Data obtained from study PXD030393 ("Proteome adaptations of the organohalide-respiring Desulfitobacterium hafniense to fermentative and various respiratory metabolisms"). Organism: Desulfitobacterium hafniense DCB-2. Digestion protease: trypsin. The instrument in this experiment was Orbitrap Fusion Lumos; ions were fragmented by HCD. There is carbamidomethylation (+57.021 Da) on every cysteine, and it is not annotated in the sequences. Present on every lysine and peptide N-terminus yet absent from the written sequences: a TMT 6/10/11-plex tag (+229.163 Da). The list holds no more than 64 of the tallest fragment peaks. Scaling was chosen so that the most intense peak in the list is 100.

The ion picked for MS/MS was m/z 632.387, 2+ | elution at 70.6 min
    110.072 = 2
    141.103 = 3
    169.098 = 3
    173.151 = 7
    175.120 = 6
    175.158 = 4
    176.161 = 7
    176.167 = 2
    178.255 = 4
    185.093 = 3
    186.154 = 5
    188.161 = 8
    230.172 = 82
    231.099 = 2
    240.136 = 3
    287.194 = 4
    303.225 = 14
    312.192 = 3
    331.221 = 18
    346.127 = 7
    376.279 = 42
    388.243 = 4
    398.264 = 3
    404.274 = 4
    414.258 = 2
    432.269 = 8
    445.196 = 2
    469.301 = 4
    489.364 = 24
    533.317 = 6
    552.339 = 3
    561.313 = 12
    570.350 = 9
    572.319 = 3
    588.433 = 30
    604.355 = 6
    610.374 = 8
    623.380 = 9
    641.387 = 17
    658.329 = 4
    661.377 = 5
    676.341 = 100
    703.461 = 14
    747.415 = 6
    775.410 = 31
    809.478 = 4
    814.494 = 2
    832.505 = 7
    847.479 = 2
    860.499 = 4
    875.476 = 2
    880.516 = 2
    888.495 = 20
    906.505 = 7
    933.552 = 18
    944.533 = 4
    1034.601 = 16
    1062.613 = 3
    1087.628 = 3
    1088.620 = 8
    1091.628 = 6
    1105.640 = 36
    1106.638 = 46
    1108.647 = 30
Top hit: TTEDVLK
Reliability: confident
Modified residues: only the fixed ones
Formula: C50[13C]8H100N10[15N]2O18
Cleavages seen: 6 of 6
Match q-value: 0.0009
Species: Desulfitobacterium hafniense
Observed mass: 1262.759 Da
Specificity: one end was not made by the enzyme
Stretches of unproven order: none
Annotation: 230.172 tag ion, 231.099 internal-TE, 303.225 a1, 331.221 b1, 346.127 internal-TED, 376.279 y1, 404.274 a2, 414.258 b2-H2O, 432.269 b2, 445.196 internal-TEDV, 489.364 y2, 533.317 a3, 561.313 b3, 588.433 y3, 623.380 parent-H2O^2, 658.329 b4-H2O, 676.341 b4, 703.461 y4, 747.415 a5, 775.410 b5, 814.494 y5-H2O, 832.505 y5, 860.499 a6, 888.495 b6, 933.552 y6